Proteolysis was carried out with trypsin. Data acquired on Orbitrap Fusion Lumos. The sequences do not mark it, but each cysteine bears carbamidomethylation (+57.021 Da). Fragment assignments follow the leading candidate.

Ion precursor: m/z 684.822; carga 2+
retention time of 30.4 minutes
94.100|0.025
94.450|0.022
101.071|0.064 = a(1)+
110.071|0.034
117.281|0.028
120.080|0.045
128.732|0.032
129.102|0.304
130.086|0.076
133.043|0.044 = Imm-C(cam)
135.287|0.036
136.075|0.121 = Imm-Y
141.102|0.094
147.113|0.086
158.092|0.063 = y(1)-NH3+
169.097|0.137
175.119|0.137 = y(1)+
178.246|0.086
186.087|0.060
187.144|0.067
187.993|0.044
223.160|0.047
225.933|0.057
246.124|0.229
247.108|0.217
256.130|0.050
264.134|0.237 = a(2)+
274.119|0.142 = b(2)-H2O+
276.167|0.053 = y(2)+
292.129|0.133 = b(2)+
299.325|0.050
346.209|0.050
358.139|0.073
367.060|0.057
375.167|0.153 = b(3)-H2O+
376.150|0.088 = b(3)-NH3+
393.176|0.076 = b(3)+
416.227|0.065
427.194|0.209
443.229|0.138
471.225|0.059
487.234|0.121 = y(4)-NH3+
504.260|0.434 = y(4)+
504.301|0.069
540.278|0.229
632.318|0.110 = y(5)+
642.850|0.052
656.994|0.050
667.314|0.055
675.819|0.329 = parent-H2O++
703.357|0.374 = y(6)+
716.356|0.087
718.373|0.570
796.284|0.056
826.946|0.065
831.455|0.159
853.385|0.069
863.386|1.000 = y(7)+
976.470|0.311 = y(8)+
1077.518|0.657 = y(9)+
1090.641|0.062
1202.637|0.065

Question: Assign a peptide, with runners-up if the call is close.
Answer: QYTICAQPMTR (prob. 99%)

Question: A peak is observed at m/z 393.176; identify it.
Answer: m/z 393.176, ion b(3)+, the first 3 residues (QYT), charge 1+.

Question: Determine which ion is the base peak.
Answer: The m/z 863.386 peak is y(7)+, meaning the last 7 residues (CAQPMTR), charge 1+.

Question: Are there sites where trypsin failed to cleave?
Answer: No site was missed.

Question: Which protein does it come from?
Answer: Uncharacterized protein (PI172_0841, A0AAD1F6Y0), residues 152 to 162 (shared; other genes: 12).